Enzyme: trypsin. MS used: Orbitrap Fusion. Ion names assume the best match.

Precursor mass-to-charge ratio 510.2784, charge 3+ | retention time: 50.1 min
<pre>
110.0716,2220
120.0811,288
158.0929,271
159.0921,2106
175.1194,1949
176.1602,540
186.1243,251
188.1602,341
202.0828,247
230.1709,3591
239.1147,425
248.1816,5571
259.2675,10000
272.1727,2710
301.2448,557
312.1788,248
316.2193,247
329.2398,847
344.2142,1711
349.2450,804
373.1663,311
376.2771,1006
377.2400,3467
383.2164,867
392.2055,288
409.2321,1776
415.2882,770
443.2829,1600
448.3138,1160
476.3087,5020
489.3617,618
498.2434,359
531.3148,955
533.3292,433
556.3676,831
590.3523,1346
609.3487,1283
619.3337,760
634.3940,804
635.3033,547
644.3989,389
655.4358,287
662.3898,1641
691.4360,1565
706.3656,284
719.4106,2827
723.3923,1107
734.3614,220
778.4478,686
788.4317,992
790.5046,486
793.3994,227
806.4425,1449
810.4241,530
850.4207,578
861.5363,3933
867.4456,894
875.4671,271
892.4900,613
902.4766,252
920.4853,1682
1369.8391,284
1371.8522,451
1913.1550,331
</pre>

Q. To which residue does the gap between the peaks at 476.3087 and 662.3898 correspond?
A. The gap comes to 186.0811. The residue that fits is tryptophan (W), residue mass 186.0793.

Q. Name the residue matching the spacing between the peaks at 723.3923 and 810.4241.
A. Observed difference: 87.0318. Matching residue: serine (S). Residue mass: 87.0320.

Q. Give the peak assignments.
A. y1 +R at 175.1194, y2 +P at 272.1727, y3 +H at 409.2321, y5 +VT at 609.3487, y6 +N at 723.3923, y7 +S at 810.4241, y8 +G at 867.4456, b1 +[TMT6plex]-F at 377.2400, b2 +V at 476.3087, b3 +W at 662.3898, b4 +G at 719.4106, b5 +S at 806.4425, b6 +N at 920.4853, y1-NH3 at 158.0929, y3-NH3 at 392.2055, y6-NH3 at 706.3656, y7-NH3 at 793.3994, y8-NH3 at 850.4207, b5-H2O at 788.4317, b6-H2O at 902.4766, a1 at 349.2450, a2 at 448.3138, a3 at 634.3940, a5 at 778.4478, a6 at 892.4900, int. SN at 202.0828, int. TH at 239.1147, immonium H at 110.0716, immonium F at 120.0811, immonium W at 159.0921, cleaved tag at 230.1709

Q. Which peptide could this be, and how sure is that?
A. [TMT6plex]-FVWGSNVTHPR
Assignment confidence: very strong
Close rivals: none found

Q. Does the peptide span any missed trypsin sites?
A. It has none.

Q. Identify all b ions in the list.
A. b1, b2, b3, b4, b5 and b6.

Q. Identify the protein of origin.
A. Probable NADH-dependent butanol dehydrogenase 2 (yugK, O05240), residues 161 to 171.